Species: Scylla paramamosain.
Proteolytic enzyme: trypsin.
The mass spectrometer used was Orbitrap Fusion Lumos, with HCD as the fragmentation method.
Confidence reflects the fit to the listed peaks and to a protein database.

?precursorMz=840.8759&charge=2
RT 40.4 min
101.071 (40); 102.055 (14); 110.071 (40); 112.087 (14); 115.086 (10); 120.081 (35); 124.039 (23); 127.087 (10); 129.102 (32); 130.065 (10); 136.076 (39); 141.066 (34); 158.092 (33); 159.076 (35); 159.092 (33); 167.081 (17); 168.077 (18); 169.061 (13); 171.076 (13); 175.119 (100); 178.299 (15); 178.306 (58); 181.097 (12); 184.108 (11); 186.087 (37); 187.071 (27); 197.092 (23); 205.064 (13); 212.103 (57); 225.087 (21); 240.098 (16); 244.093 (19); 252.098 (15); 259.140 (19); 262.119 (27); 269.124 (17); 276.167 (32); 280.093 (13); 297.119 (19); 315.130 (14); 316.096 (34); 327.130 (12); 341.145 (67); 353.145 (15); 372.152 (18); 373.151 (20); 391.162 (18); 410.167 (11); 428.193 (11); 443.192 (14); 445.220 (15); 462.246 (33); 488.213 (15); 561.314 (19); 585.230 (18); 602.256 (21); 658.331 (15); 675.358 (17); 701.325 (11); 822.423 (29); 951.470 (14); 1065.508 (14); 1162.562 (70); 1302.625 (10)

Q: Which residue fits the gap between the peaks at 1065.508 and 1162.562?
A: Delta = 97.054; match: proline (P) (residue mass 97.053).

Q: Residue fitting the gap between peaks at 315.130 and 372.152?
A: The peaks are 57.022 apart, matching glycine (G) with residue mass 57.021.

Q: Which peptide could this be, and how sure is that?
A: GEQGM(+15.99)PNEFNVWTR
Assignment confidence: 99%
Other contenders: none

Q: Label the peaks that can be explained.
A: 101.07 imm(Q), 102.06 imm(E), 112.09 imm(R-NH3), 120.08 imm(F), 158.09 y1-NH3, 159.08 a2, 159.09 imm(W), 169.06 b2-H2O, 175.12 y1, 187.07 b2, 259.14 y2-NH3, 276.17 y2, 297.12 b3-H2O, 315.13 b3, 341.15 int. PNE, 372.15 b4, 373.15 int. NEF-H2O, 391.16 int. NEF, 445.22 y3-NH3, 462.25 y3, 488.21 int. PNEF, 561.31 y4, 602.26 int. PNEFN, 658.33 y5-NH3, 675.36 y5, 701.33 int. PNEFNV, 822.42 y6, 951.47 y7, 1065.51 y8, 1162.56 y9, 1302.63 y11-CH4SO

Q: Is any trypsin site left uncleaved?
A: There are none.